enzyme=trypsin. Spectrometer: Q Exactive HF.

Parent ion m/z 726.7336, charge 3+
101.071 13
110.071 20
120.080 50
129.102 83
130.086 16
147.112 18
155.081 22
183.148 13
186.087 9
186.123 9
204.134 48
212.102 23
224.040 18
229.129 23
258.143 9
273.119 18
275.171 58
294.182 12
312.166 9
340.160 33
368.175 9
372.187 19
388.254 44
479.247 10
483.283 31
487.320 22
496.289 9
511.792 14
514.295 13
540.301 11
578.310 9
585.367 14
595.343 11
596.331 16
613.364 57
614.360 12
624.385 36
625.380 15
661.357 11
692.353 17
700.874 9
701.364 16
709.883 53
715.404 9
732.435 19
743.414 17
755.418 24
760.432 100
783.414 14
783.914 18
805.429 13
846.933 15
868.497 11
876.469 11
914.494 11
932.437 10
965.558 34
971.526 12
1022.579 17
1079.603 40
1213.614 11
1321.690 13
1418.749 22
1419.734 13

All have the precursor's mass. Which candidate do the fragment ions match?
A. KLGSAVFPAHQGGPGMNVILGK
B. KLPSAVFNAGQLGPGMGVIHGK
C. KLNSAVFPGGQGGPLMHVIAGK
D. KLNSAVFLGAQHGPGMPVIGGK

C, i.e. KLNSAVFPGGQGGPLMHVIAGK.

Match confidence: 0.99
Assignments: 760.432 = b7 | 129.102 = y1-H2O | 275.171 = y3 | 613.364 = b6 | 709.883 = y15²⁺ | 120.080 = imm F | 204.134 = y2 | 388.254 = y4 | 1079.603 = y11 | 624.385 = y6 | 965.558 = y9 | 340.160 = internal-PGGQ | 483.283 = y9²⁺ | 755.418 = y7 | 212.102 = internal-PGG | 155.081 = internal-PG | 487.320 = y5 | 1418.749 = y15 | 110.071 = imm H | 372.187 = internal-NSAV | 732.435 = a7 | 147.112 = y1 | 783.914 = y16²⁺ M+1 | 273.119 = internal-NSA | 1022.579 = y10 | 743.414 = b7-NH3 | 130.086 = y1-NH3 | 701.364 = y15-NH3²⁺ | 596.331 = b6-NH3 | 511.792 = y10²⁺ | 783.414 = y16²⁺ | 585.367 = a6 | 101.071 = imm Q | 514.295 = b5 | 1321.690 = y14 | 971.526 = b10 | 540.301 = y11²⁺ | 914.494 = b9 | 1213.614 = b13 | 661.357 = y14²⁺ | 868.497 = y8 | 368.175 = internal-MHV | 186.123 = y2-H2O | 578.310 = internal-PLMHV | 186.087 = internal-GQ | 258.143 = y3-NH3 | 496.289 = b5-H2O